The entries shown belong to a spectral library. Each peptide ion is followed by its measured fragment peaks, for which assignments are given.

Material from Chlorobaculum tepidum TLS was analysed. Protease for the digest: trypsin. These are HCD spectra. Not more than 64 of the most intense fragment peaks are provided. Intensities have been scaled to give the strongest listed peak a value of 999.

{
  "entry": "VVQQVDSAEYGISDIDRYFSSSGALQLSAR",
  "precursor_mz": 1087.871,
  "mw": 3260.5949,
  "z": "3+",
  "mz": [1354.641,1297.130,1404.175,771.904,885.959,1153.573,1218.093,1072.042,257.124,986.985,1468.202,327.203,1459.694,1253.610,199.144,455.260,1523.728,943.469,240.097,1076.568,1015.820,1386.698,239.113,228.134,339.165,356.194,1345.633,829.419,1532.740,815.476,1395.667,1288.107,1010.486,1515.225,1210.590,1282.129,344.229,1574.286,1223.643,454.193,453.208,1003.049,982.414,810.633,431.914,216.476,284.031,341.178,211.119,454.511,230.630],
  "rel": [999,823,555,478,415,412,402,400,334,307,280,268,248,236,218,217,215,198,186,177,163,163,148,143,141,140,131,120,115,109,104,102,100,99,98,93,87,86,85,85,83,82,78,77,70,68,67,66,66,64,58],
  "ann": ["y25^2","y24^2","y26^2","y14^2","y16^2","y21^2","y22^2","y20^2","internal QQ","y18^2","y27^2","b3","y27-NH3^2","y23^2","b2","b4","y28-NH3^2","y17^2","","y11","","y13","","internal VQ","","internal VQQ","y25-H2O^2","y15^2","","y8","y26-NH3^2","b24^2","","","","","","","y12","","","","","","","","","","","",""]
}
How sure: 0.99

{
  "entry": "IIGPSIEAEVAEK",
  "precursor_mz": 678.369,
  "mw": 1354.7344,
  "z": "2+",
  "mz": [303.177,614.338,761.904,1129.573,199.180,1170.624,775.382,907.330,197.128,248.160,975.500,185.128,215.139,646.339,773.429,268.165,187.144,446.261,713.380,347.193,1006.396,888.464,906.326,349.208,508.606,245.077,243.134,1002.988,1108.438,1072.552,201.087,508.274,286.151,353.182,302.097,558.291,185.092,536.778,227.175,820.412,844.473,325.188,1107.446,1013.545,979.394,300.155,757.369,230.150,282.145,779.280,284.123,750.378,620.803,1002.537,474.291,990.520,401.215,797.413,589.981,244.129,284.197,217.082,957.111,335.172],
  "rel": [999,754,486,439,377,242,232,224,212,202,163,153,149,137,129,126,123,113,113,106,105,102,89,84,82,81,77,77,75,75,73,73,73,73,71,70,68,67,67,66,64,60,59,59,59,58,57,57,54,54,53,52,51,50,50,49,48,48,47,47,46,46,46,45],
  "ann": ["","","","y11","a2","","y7","","","","y9","","","y6","","internal IGP","","y4","","y3","","y8","","","","","","","","y10","","","","","","","","y10^2","b2","","","","","","","internal AEV","y7-H2O","","internal AEV-H2O","","","","","","","","","","","","b3","","",""]
}
How sure: 0.90